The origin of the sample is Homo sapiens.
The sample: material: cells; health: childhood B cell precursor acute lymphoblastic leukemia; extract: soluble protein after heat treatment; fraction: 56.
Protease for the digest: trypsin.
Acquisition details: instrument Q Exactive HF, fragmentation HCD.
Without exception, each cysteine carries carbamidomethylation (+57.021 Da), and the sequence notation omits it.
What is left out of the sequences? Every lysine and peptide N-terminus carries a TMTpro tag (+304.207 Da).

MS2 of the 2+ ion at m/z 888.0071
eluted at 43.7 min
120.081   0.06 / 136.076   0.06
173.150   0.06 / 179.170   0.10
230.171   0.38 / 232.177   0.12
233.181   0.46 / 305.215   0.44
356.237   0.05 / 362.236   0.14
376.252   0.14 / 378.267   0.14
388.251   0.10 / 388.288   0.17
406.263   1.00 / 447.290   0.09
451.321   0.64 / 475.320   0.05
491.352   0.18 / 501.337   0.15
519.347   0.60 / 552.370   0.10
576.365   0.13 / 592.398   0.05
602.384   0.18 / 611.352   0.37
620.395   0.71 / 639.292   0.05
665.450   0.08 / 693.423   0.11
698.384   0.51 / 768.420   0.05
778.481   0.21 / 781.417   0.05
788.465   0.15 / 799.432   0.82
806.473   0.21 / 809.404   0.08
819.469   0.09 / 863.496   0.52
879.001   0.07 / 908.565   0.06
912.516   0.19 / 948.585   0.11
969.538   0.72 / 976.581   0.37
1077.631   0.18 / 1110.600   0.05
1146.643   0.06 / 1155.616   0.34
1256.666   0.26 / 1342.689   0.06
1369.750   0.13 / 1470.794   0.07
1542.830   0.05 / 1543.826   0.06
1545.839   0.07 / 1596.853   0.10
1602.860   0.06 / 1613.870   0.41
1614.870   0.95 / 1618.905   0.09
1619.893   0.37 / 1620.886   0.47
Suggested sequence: TITWGITSCK [99%]
Precursor mass error: +2.9 ppm
Share of listed intensity explained: 63%
Bond coverage: 9 of 9
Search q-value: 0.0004
Organism: Homo sapiens
Precursor neutral mass: 1774.000 Da
Stretches of unproven order: none
Peak identities: whole tag (305.215) | a1 (378.267) | b1 (406.263) | y1 (451.321) | a2 (491.352) | b2-H2O (501.337) | b2 (519.347) | a3 (592.398) | b3-H2O (602.384) | y2 (611.352) | b3 (620.395) | y3 (698.384) | a4 (778.481) | y4-H2O (781.417) | b4-H2O (788.465) | y4 (799.432) | b4 (806.473) | b5 (863.496) | precursor-H2O^2+ (879.001) | y5 (912.516) | a6 (948.585) | y6 (969.538) | b6 (976.581) | b7 (1077.631) | b8-H2O (1146.643) | y7 (1155.616) | y8 (1256.666) | y9 (1369.750)